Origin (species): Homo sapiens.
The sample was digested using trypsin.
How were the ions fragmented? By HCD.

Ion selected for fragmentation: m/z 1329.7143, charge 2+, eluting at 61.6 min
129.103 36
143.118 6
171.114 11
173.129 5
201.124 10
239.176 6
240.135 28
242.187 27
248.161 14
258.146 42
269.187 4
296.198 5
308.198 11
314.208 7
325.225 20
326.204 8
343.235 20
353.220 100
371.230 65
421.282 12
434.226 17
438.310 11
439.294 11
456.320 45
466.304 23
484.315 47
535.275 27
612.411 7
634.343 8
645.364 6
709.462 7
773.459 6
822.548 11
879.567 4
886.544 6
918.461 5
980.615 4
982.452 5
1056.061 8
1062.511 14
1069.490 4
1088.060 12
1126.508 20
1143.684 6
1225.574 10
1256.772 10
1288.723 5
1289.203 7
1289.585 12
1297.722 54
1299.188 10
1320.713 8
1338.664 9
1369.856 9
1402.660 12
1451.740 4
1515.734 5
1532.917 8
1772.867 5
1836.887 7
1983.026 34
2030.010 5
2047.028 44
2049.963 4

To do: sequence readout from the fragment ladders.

The precursor at m/z 1329.7143 with charge 2+ has a neutral mass of 2657.414 Da.

The y ions, taken from the C-terminus, build up from water plus a proton (19.018):
y2 248.161: +229.143 = possibly K + T (order not shown)
y? 434.226: +186.065 = possibly W, or A + D, or E + G (order not shown)
y? 535.275: +101.049 = T
y? 634.343: +99.068 = V
y? 982.452: +348.109 = a stretch that the mass alone does not identify
y? 1069.490: +87.038 = S
y? 1126.508: +57.018 = G
y? 1289.585: +163.077 = Y
y? 1402.660: +113.075 = L/I
y? 1515.734: +113.074 = L/I
What is left from the last y ion to MH+: 1142.69 = a stretch that the mass alone does not identify

b ions read from the N-terminal end; the starting point is a proton (1.007):
b2 171.114: +170.107 = possibly A + V, or G + L/I (order not shown)
b3 258.146: +87.032 = S
b4 371.230: +113.084 = L/I
b5 484.315: +113.085 = L/I
b6 612.411: +128.096 = K
b7 709.462: +97.051 = P
b8 822.548: +113.086 = L/I
b9 879.567: +57.019 = G
b10 980.615: +101.048 = T
b11 1143.684: +163.069 = Y
b12 1256.772: +113.088 = L/I
b13 1369.856: +113.084 = L/I
b14 1532.917: +163.061 = Y

Sequence with mass gaps: (170.107 Da)SLLKPLGTYLLYGS(348.109 Da)VT(186.065 Da)(229.143 Da). Each L may be isoleucine.

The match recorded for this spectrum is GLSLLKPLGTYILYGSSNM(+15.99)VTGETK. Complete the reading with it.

GL weighs 170.106, for the gap of 170.107.
SNM(+15.99) weighs 348.110, for the gap of 348.109.
GE weighs 186.064, for the gap of 186.065.
TK weighs 229.143, for the gap of 229.143.
Peptide mass: 2657.399 Da (calculated).

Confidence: near certain
Peak assignments:
248.161: y2+
434.226: y4+
535.275: y5+
634.343: y6+
982.452: y9+
1069.490: y10+
1126.508: y11+
1289.585: y12+
1402.660: y13+
1515.734: y14+
1836.887: y17+
2047.028: y19+
1088.060: y20++
171.114: b2+
258.146: b3+
371.230: b4+
484.315: b5+
612.411: b6+
709.462: b7+
822.548: b8+
879.567: b9+
980.615: b10+
1143.684: b11+
1256.772: b12+
1369.856: b13+
1532.917: b14+
129.103: y1-H2O+
918.461: y9-CH4SO+
1062.511: y11-CH4SO+
1225.574: y12-CH4SO+
1338.664: y13-CH4SO+
1451.740: y14-CH4SO+
1772.867: y17-CH4SO+
1983.026: y19-CH4SO+
1056.061: y20-CH4SO++
240.135: b3-H2O+
353.220: b4-H2O+
466.304: b5-H2O+
143.118: a2+
343.235: a4+
456.320: a5+
1297.722: parent-CH4SO++
1320.713: parent-H2O++
173.129: internal LS-CO
201.124: internal LS
242.187: internal LK
296.198: internal LSL-H2O
314.208: internal LSL
645.364: internal PLGTYI